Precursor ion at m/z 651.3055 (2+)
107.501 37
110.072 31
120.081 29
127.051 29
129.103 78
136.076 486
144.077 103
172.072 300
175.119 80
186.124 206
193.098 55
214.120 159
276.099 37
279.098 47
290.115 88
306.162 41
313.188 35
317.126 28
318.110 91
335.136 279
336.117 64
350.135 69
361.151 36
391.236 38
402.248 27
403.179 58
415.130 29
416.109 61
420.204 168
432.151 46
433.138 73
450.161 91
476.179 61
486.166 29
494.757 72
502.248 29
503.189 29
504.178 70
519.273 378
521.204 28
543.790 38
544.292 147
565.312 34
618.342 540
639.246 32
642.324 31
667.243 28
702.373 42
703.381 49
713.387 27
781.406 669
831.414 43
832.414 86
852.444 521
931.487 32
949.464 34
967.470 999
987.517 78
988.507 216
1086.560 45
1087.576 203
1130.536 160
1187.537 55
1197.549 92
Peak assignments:
175.119 → y(1) +R
306.162 → y(2) +M
420.204 → y(3) +N
519.273 → y(4) +V
618.342 → y(5) +V
781.406 → y(6) +Y
852.444 → y(7) +A
967.470 → y(8) +D
1130.536 → y(9) +Y
172.072 → b(2) +NG
335.136 → b(3) +Y
450.161 → b(4) +D
521.204 → b(5) +A
403.179 → y(3)-NH3
502.248 → y(4)-NH3
949.464 → y(8)-H2O
317.126 → b(3)-H2O
318.110 → b(3)-NH3
432.151 → b(4)-H2O
433.138 → b(4)-NH3
503.189 → b(5)-H2O
504.178 → b(5)-NH3
667.243 → b(6)-NH3
144.077 → a(2)
186.124 → int VN-CO
214.120 → int VN
279.098 → int YD
313.188 → int VVN
350.135 → int YDA
136.076 → imm(Y)
Peptide call: NGYDAYVVNMR (confidence 0.99)
Modified residues: none | Theoretical neutral mass: 1300.5870 Da | Error: +7.2 ppm | Share of listed intensity explained: 74% | Cleavages seen: 9 of 10 | Organism: Nitratidesulfovibrio vulgaris | Precursor neutral mass: 1300.596 Da | Stretches of unproven order: N1-G2

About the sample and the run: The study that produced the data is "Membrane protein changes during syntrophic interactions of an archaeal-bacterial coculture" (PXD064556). Species listed for the study: Nitratidesulfovibrio vulgaris str. Hildenborough and Methanococcus maripaludis S2. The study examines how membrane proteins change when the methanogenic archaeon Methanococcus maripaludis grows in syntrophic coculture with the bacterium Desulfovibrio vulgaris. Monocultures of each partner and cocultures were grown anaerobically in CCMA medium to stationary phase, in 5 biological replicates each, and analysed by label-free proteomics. Experimental condition: material: whole cells; medium: CCMA medium, anaerobic, 37 °C; time: stationary phase. Digestion of the proteins employed trypsin. The peptide ions were fragmented by HCD; the mass spectrometer was Orbitrap Exploris 480.